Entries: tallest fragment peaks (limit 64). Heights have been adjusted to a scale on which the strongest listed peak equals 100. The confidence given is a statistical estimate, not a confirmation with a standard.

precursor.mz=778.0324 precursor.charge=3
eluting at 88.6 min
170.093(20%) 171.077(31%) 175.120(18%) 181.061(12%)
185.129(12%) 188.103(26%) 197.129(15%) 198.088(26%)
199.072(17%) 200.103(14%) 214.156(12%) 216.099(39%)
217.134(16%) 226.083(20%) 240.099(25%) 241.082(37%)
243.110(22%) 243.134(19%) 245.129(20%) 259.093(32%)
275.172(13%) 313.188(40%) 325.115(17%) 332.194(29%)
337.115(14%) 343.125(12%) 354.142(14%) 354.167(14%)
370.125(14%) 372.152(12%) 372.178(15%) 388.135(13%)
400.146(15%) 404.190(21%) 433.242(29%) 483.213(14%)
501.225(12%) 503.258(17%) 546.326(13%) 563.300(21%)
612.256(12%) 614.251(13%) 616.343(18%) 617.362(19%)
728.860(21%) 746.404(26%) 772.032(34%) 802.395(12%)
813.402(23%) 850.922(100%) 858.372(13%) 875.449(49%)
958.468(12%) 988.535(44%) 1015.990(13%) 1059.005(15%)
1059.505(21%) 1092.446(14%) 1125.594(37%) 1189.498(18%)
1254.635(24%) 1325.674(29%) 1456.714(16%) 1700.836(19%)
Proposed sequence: QSSGGGGTPFMAEHLEEALTGGAK
ID confidence: high, 99%
Runners-up: none close
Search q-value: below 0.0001
From protein: Eukaryotic translation initiation factor 4E transporter isoform X1 (eif4enif1, A0AC58JRD3)
Observed mass: 2331.075 Da
Residues whose order the peaks leave open: Q1-S2, S3-G5, G6-T8, G22-K24
Fragment matches: AL internal at 185.129, a2 at 188.103, b2-H2O at 198.088, b2-NH3 at 199.072, b2 at 216.099, PF-CO internal at 217.134, EE-H2O internal at 241.082, LE internal at 243.134, PF internal at 245.129, EE internal at 259.093, y3 at 275.172, y4 at 332.194, b4-NH3 at 343.125, LEE-H2O internal at 354.167, LEE internal at 372.178, b5-NH3 at 400.146, y5 at 433.242, y6 at 546.326, y11²⁺ at 563.300, b8-H2O at 614.251, y7 at 617.362, y14²⁺ at 728.860, y8 at 746.404, prec-H2O³⁺ at 772.032, y15²⁺ at 802.395, y16²⁺ at 850.922, b17²⁺ at 858.372, y9 at 875.449, y19²⁺ at 958.468, y10 at 988.535, y22²⁺ at 1059.005, y22²⁺ 13C at 1059.505, y11 at 1125.594, b13-H2O at 1189.498, y12 at 1254.635, y13 at 1325.674, y14 at 1456.714, y16 at 1700.836

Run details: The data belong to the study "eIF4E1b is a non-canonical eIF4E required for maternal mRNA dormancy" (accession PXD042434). Sample origin: Danio rerio. Proteins were digested with trypsin. Dissociation method: HCD.